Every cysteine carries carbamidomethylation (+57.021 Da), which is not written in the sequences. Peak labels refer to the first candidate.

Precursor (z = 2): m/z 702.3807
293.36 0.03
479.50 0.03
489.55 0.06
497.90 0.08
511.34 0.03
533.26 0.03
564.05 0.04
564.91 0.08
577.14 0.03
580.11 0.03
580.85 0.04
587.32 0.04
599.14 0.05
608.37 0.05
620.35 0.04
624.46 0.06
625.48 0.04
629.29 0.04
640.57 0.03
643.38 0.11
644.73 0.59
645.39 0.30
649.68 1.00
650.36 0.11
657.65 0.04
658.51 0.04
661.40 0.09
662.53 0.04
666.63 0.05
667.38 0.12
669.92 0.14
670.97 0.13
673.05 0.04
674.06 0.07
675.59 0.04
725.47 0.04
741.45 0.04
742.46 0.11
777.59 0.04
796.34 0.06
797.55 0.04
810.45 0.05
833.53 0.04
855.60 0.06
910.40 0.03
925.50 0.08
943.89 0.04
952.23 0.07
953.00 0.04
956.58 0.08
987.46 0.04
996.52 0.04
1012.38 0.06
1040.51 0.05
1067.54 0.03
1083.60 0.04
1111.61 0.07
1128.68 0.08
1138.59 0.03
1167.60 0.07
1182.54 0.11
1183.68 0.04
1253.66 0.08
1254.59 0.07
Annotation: y3 = 293.36; y5 = 479.50; b8-H2O++ = 497.90; y6 = 608.37; y11++ = 644.73; b6 = 796.34; b7 = 925.50; b8 = 1012.38; b9 = 1111.61; b10 = 1182.54; b10 isotope = 1183.68; b11 = 1253.66; b11 isotope = 1254.59
Best match: DVR[Label:13C(6)]QQYESVAAK[Label:2H(4)] (almost certain, 99%)
Mods: a heavy SILAC label on R3 and a SILAC label on K12; Precursor error: +1.3 ppm; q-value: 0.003; Taxon: Homo sapiens; Order taken from the database: V2-Y6

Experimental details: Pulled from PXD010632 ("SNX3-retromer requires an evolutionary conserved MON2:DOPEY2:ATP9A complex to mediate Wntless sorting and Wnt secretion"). Sample origin: Homo sapiens. The study identifies interaction partners of the retromer-associated sorting nexin SNX3 in human cells to understand how SNX3-retromer sorts the Wnt chaperone Wntless. GFP, GFP-SNX3 and GFP-SNX12 expressing RPE-1 cells were SILAC-labelled, immunoisolated with GFP traps, pooled and analysed together in one multiplexed LC-MS/MS dataset. The sample: strain: RPE-1; material: cell lysate; extract: GFP nanotrap immunoprecipitation; silac channels: GFP (light), GFP-SNX3 (medium), GFP-SNX12 (heavy). Cleaved with trypsin. Acquired on LTQ Orbitrap Velos with CID. The fragment scans are low resolution (about ±0.5 m/z).